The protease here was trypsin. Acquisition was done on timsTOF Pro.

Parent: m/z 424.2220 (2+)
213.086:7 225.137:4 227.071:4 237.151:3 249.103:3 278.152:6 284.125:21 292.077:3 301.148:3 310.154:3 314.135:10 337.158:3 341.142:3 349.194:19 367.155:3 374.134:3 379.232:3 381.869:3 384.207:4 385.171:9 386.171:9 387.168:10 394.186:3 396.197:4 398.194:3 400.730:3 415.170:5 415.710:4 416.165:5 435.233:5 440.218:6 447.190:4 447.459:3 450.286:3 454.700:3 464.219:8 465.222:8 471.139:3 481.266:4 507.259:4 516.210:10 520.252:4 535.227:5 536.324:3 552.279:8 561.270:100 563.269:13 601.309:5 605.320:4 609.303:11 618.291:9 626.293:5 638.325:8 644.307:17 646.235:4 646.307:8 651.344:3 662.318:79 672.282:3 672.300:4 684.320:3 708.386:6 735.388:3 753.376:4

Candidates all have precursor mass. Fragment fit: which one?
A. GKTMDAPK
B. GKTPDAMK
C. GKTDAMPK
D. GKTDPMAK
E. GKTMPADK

The peptide is GKTPDAMK (B).

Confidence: 0.99
Identified fragments:
PD internal 213.086
y2 278.152
PDA internal 284.125
TPD internal 314.135
y3 349.194
TPDA internal 385.171
precursor-17^2 415.710
y4-17 447.190
y4 464.219
b6-18 552.279
y5 561.270
y6-18 644.307
y6 662.318